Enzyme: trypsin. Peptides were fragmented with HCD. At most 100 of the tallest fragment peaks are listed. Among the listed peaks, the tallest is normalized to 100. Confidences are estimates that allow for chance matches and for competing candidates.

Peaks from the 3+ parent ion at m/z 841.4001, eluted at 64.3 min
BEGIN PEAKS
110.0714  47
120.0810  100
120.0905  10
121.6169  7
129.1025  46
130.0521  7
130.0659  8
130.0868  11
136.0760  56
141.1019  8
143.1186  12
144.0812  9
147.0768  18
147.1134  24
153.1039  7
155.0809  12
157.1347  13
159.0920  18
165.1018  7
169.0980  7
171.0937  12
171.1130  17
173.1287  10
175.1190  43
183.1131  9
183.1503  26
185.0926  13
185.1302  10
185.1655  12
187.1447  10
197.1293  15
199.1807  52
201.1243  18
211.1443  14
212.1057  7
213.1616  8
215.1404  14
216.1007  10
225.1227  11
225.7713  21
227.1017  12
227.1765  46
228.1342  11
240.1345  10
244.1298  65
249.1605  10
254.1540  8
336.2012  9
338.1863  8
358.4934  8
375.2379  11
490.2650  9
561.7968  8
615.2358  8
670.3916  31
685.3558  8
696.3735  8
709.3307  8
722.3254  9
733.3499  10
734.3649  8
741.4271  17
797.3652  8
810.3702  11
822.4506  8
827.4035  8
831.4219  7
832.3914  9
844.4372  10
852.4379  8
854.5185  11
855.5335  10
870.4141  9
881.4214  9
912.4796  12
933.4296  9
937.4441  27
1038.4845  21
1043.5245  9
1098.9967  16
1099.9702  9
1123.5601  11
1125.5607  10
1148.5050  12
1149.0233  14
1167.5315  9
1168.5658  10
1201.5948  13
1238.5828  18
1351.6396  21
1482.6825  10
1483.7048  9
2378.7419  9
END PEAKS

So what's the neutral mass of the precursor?
Subtract 1.00728 from the m/z and multiply the result by 3: 2521.178 Da.

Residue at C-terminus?
R, that is, arginine.

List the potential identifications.
ILVFDEADHMLAETGFQDDSIR 0.99

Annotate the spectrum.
[(110.0714, "imm(H)"), (120.0810, "imm(F)"), (175.1190, "y1"), (199.1807, "a2"), (227.1765, "b2"), (375.2379, "y3"), (490.2650, "y4"), (733.3499, "y6"), (810.3702, "y14++"), (937.4441, "y8"), (1038.4845, "y9"), (1098.9967, "y19++"), (1148.5050, "y20++"), (1167.5315, "y10"), (1238.5828, "y11"), (1351.6396, "y12"), (1482.6825, "y13")]

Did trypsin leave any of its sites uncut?
It has none.